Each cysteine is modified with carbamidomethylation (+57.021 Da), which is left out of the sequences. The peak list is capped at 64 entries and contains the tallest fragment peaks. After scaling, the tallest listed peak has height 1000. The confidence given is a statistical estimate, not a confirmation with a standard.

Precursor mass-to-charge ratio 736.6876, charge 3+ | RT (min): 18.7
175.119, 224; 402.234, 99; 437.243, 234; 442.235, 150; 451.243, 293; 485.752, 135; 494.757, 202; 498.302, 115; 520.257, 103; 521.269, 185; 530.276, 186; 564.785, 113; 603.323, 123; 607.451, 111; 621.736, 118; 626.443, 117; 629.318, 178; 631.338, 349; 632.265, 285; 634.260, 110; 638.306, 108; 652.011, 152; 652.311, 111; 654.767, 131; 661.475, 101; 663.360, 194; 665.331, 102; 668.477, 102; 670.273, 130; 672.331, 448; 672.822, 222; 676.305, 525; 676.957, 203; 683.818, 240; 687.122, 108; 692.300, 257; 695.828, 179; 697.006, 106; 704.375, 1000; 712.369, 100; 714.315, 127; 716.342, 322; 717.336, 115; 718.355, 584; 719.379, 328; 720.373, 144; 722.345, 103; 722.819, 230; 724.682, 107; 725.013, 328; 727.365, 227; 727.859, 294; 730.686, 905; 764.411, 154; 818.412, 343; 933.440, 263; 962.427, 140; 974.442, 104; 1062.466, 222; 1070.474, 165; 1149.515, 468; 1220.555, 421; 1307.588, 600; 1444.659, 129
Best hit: RKPGSHTHSASEDNTTNNVR
Est. probability: 99%
Modifications: none | Chemical formula: C87H142N34O34 | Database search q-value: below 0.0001 | Protein match: Protein jagged-1 (JAG1, P78504)
Labelled peaks: 175.119 y1; 442.235 b8-H2O++; 451.243 b8++; 485.752 b9-H2O++; 494.757 b9++; 521.269 b10-H2O++; 530.276 b10++; 564.785 b11-H2O++; 603.323 y5; 629.318 b12-H2O++; 638.306 b12++; 663.360 b6; 695.828 b13++; 704.375 y6; 714.315 y13-NH3++; 722.819 y13++; 730.686 p-H2O+++; 764.411 b7; 818.412 y7; 933.440 y8; 962.427 y18++; 1062.466 y9; 1149.515 y10; 1220.555 y11; 1307.588 y12; 1444.659 y13

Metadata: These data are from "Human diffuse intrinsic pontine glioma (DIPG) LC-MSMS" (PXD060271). The material is from Homo sapiens. Recorded for this sample: material: cells; extract: anti-Flag immunoprecipitation. Enzyme used for proteolysis: trypsin. Fragmentation by HCD; spectra measured on Q Exactive HF.